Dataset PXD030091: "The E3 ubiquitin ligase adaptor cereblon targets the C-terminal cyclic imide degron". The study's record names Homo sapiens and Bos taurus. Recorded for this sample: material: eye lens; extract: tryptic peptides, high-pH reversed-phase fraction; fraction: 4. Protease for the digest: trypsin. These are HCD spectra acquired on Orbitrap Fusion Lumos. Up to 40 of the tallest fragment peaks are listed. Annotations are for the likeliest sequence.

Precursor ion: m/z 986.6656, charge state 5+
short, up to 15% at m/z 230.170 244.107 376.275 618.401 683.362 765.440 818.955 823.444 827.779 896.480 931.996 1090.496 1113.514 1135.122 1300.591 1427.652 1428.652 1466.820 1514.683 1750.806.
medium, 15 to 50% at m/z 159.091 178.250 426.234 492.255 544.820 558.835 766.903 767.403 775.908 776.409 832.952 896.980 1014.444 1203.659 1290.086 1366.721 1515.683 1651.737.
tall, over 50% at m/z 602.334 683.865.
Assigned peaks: 492.255 y4; 1014.444 y8; 1113.514 y9 +V; 1427.652 y12 +GAW; 1514.683 y13 +S; 1651.737 y14 +H; 1750.806 y15 +V; 544.820 b6++; 1203.659 b7 +D; 602.334 b7++; 1366.721 b8 +Y; 683.865 b8++; 775.908 b10++ +PS; 896.480 b12++ +LQ; 931.996 b13++ +A; 766.903 b10-H2O++; 823.444 b11-H2O++; 244.107 int. GW; 426.234 int. PSLQ; 159.091 immonium W; 230.170 whole tag; 767.403 b10-H2O++ isotope; 776.409 b10++ isotope; 896.980 b12++ isotope; 1428.652 y12 isotope; 1515.683 y13 isotope
Best hit: [TMT6plex]-K[TMT6plex]GELSDDYPSLQAMGWDGNEVGSFHVHSGAWVC[Carbamidomethyl]SQFPGYR
Probability correct: 90%
Chemical formula: C214[13C]8H320N56[15N]2O66S2; Precursor mass error: -4.1 ppm; Share of listed intensity explained: 79%; Backbone bonds with an ion: 13 of 39; Protein match: Beta-crystallin A4 (CRYBA4, P11842); Protein positions: 133-172; Organism: Bos taurus; Order not shown by the fragments: K1-D6, P9-S10, L11-Q12, M14-H25, G29-W31, C33-F36, P37-R40